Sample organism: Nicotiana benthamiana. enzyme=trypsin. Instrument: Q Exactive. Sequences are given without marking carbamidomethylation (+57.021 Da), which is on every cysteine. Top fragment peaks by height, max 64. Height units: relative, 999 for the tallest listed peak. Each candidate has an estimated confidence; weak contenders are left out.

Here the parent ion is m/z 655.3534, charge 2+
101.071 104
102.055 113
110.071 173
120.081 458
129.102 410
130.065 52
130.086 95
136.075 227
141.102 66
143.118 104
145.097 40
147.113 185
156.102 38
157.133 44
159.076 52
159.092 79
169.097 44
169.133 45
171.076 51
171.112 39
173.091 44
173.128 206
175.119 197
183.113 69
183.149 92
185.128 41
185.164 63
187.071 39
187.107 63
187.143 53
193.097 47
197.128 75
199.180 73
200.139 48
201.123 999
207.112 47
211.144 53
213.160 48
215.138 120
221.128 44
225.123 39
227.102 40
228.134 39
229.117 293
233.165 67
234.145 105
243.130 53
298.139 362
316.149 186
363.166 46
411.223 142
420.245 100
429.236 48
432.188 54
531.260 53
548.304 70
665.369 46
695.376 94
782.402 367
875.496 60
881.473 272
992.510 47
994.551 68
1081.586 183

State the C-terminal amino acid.
Lysine (K)

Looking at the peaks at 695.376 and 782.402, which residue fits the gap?
Measured gap 87.026 versus residue mass 87.032: a match to serine (S).

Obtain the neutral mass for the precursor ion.
First m/z − 1.00728, then × 2: 1308.692 Da.

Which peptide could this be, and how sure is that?
DISLVSFQSVSK
Reliability: firm, 99%
Other possibilities: none found

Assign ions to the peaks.
101.07: immonium Q | 120.08: immonium F | 129.10: y1-H2O | 130.09: y1-NH3 | 147.11: y1 | 169.10: int VS-H2O | 185.16: int LV-CO | 187.11: int VS | 201.12: a2 | 213.16: int LV | 229.12: b2 | 234.15: y2 | 298.14: b3-H2O | 316.15: b3 | 363.17: int SFQ | 411.22: b4-H2O | 420.25: y4 | 429.24: b4 | 548.30: y5 | 695.38: y6 | 782.40: y7 | 881.47: y8 | 994.55: y9 | 1081.59: y10

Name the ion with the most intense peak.
m/z 201.123 is assigned as a2, that is, the first 2 residues (DI), charge 1+, minus CO.

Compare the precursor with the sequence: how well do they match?
Referenced to the computed m/z of 655.3535, the error is -0.2 ppm.

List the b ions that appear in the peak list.
b2, b3 and b4.